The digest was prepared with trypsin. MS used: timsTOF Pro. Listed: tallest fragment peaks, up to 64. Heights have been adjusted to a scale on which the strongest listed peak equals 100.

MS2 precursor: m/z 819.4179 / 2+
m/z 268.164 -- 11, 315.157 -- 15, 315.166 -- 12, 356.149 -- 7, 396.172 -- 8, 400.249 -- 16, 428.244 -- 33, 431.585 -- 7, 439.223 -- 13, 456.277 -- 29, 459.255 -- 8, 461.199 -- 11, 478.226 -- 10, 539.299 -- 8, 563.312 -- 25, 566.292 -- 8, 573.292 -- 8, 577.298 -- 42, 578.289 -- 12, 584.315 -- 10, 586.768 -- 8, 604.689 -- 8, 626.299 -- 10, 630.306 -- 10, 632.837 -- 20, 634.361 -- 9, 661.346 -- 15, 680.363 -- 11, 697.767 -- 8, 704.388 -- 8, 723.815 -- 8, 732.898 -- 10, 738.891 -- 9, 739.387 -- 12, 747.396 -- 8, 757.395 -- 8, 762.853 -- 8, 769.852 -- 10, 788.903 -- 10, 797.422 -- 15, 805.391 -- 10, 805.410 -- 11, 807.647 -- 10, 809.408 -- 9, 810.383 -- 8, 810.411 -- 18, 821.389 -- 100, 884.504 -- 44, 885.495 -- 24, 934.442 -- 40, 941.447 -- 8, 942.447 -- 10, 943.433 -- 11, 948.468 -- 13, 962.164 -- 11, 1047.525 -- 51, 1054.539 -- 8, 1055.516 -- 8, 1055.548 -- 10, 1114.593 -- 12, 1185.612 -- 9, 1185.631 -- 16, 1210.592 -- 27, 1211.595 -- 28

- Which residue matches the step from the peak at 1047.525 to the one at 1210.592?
  Taking the difference yields 163.067, in agreement with tyrosine (Y), residue mass 163.063.

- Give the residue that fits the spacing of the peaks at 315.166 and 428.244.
  Difference 113.078, in line with leucine or isoleucine (L/I) (residue mass 113.084).

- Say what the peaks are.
  577.30 y5; 805.41 y7; 934.44 y8; 1047.53 y9; 1210.59 y10; 315.17 b3; 428.24 b4; 704.39 b6; 948.47 b8; 573.29 b5-H2O; 400.25 a4; 810.41 precursor-H2O^2; 478.23 internal SNIY; 1211.60 y10 13C

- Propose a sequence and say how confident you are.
  LSNIYIEDIPMTTK
Confidence: confident

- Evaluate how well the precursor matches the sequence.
  -10.4 ppm, based on a calculated m/z of 819.4264.

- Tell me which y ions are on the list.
  y5, y7, y8, y9 and y10.